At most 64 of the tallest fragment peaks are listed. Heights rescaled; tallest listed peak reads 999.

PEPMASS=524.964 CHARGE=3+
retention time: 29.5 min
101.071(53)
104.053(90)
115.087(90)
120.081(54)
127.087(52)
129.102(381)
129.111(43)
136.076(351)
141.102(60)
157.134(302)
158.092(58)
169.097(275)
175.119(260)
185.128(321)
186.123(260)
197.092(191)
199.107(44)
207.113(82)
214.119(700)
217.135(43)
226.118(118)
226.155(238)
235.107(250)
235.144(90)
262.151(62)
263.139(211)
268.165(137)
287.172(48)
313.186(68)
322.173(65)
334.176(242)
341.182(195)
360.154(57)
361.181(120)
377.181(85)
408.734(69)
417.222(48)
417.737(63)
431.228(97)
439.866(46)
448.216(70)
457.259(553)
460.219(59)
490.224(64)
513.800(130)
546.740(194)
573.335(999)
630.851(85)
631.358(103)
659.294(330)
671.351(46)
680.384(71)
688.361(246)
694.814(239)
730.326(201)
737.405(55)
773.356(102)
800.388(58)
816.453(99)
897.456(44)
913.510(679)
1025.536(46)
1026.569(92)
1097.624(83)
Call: VNVYALPKDPTISR
Confidence in the match: 99%
Modified residues: none; Monoisotopic mass: 1571.8671 Da; Intensity explained: 68%; Backbone bonds with an ion: 11 of 13; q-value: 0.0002; Taxon: Salmo salar; Precursor neutral mass: 1571.870 Da
Fragment ions:
- 175.119: y1
- 262.151: y2
- 573.335: y5
- 287.172: y5^2+
- 688.361: y6
- 816.453: y7
- 408.734: y7^2+
- 913.510: y8
- 457.259: y8^2+
- 513.800: y9^2+
- 1097.624: y10
- 630.851: y11^2+
- 680.384: y12^2+
- 737.405: y13^2+
- 214.119: b2
- 313.186: b3
- 158.092: y1-NH3
- 197.092: b2-NH3
- 186.123: a2
- 157.134: internal AL-CO
- 185.128: internal AL
- 199.107: internal PT
- 207.113: internal YA-CO
- 226.155: internal PK
- 235.107: internal YA
- 235.144: internal VY-CO
- 263.139: internal VY
- 334.176: internal VYA
- 341.182: internal PKD
- 377.181: internal NVY
- 448.216: internal NVYA
- 136.076: imm Y
- 631.358: y11^2+ 13C

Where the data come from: Species: Salmo salar. Sample details: material: blood serum. Digestion of the proteins employed trypsin. For these measurements the instrument was Q Exactive and fragmentation was done by HCD.